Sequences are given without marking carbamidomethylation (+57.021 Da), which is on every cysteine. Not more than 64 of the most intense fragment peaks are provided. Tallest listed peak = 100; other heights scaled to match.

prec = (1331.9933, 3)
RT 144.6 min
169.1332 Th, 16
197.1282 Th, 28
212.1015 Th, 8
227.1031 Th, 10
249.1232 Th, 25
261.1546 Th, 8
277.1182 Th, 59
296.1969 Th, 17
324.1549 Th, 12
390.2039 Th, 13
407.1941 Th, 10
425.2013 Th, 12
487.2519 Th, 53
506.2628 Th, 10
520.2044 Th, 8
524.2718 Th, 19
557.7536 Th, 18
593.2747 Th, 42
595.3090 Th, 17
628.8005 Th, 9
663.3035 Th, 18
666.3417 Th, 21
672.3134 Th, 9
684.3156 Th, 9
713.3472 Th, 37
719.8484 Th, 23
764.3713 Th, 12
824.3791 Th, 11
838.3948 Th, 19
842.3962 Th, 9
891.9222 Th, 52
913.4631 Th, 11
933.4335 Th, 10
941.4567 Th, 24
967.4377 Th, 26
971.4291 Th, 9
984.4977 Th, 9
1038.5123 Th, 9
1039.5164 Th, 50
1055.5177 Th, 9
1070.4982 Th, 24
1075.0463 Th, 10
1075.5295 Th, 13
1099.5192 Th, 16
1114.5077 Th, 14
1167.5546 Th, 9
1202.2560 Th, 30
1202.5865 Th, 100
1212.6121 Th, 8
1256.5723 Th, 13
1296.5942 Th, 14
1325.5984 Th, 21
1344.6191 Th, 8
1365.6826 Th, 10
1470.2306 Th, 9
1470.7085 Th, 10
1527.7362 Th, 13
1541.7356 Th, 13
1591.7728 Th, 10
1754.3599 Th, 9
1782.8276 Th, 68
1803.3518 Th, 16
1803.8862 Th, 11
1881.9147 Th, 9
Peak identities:
m/z 261.1546: y2
m/z 842.3962: y7
m/z 971.4291: y8
m/z 1099.5192: y9
m/z 1212.6121: y10
m/z 1782.8276: y15
m/z 891.9222: y15^2
m/z 1881.9147: y16
m/z 941.4567: y16^2
m/z 1039.5164: y18^2
m/z 1075.0463: y19^2
m/z 1470.2306: y27^2
m/z 1202.2560: y34^3
m/z 277.1182: b2
m/z 390.2039: b3
m/z 487.2519: b4
m/z 713.3472: b6
m/z 913.4631: b8
m/z 984.4977: b9
m/z 1754.3599: b33^2
m/z 824.3791: y7-H2O
m/z 249.1232: a2
m/z 169.1332: int. PV-CO
m/z 197.1282: int. PV
m/z 227.1031: int. PE
m/z 296.1969: int. PVV
m/z 324.1549: int. PPE
m/z 425.2013: int. PPET
m/z 524.2718: int. PPETV
m/z 595.3090: int. PPETVA
m/z 684.3156: int. PESEQL
m/z 1202.5865: y34^3 isotope
Match: FELPPETVAAGDEFAASLAPVVPESEQLKEEPEPENK - 90%
Modified residues: none
Formula: C178H273N41O63
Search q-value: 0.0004
Species: Arabidopsis thaliana
Order not fixed by the main ion series: F1-E2, P5-E6, T7-V8, G11-L18, P20-V21, P23-Q27, E31-E33, P34-E35, N36-K37

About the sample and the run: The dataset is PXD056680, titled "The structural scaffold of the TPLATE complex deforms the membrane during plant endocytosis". The sample derives from Arabidopsis thaliana. The sample was digested using trypsin.